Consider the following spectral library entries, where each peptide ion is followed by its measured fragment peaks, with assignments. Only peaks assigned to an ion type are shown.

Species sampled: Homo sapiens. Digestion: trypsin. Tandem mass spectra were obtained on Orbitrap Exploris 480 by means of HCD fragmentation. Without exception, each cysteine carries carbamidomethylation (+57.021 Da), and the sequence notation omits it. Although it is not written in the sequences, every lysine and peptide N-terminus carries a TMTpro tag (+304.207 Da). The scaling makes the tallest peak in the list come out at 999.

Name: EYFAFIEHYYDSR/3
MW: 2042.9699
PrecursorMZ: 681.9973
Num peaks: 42
110.071 550 immonium H
112.087 31 immonium R-17
120.081 999 immonium F
136.076 349 immonium Y
158.092 62 y1-17
175.119 127 y1
219.112 23 internal FA
245.124 62 y2-17
249.098 80 internal EH-18
262.151 786 y2
267.109 90 internal EH
273.134 74 internal HY-28
301.129 76 internal HY
305.214 75 cleaved tag
360.151 26 y3-17
377.177 27 y3
380.193 34 internal IEH
406.262 34 a1
412.161 29 internal EHY-18
420.685 53 y6^2
430.172 51 internal EHY
434.257 238 b1
540.241 79 y4
569.326 60 a2
579.219 43 internal HYYD
597.320 329 b2
703.304 225 y5
716.394 81 a3
744.389 368 b3
787.432 51 a4
815.425 437 b4
840.363 191 y6
934.503 85 a5
951.395 42 y7-18
962.494 188 b5
969.405 158 y7
1075.579 33 b6
1082.490 82 y8
1204.618 47 b7
1229.559 60 y9
1300.595 44 y10
1447.662 24 y11
Est. probability: 99%

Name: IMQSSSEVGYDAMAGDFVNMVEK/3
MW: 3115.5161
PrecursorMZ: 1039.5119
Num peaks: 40
120.081 316 immonium F
136.075 536 immonium Y
193.097 143 internal GY-28
199.071 137 internal SE-18
203.085 95 internal AM
214.118 81 internal VN
217.082 88 internal SE
221.092 102 internal GY
244.092 132 internal AGD
246.090 82 internal NM
279.097 104 internal YD
305.214 236 cleaved tag
320.124 79 internal GDF
336.118 230 internal GYD
345.158 83 internal VNM
375.133 104 internal MAGD
390.303 122 a1
407.155 96 internal GYDA
418.298 541 b1
435.187 153 internal VGYD
451.319 957 y1
549.338 394 b2
562.351 127 y2-18
580.362 957 y2
677.397 566 b3
679.431 624 y3
746.418 88 b4-18
764.429 348 b4
810.471 280 y4
833.450 146 b5-18
851.461 378 b5
924.513 514 y5
938.492 243 b6
1023.582 163 y6
1049.524 187 b7-18
1067.535 999 b7
1166.603 470 b8
1223.625 332 b9
1342.698 126 y9
1501.715 113 b11
Est. probability: 99%

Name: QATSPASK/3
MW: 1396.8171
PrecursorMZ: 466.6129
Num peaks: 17
256.130 155 internal SPA
305.214 894 cleaved tag
353.724 178 y4^2
405.279 147 a1
433.273 999 b1
451.320 856 y1
504.310 608 b2
538.352 993 y2
577.363 113 a3
587.347 273 b3-18
605.358 459 b3
609.389 720 y3
664.394 138 a4
674.379 385 b4-18
692.392 306 b4
706.442 249 y4
776.448 309 y5-17
Est. probability: 99%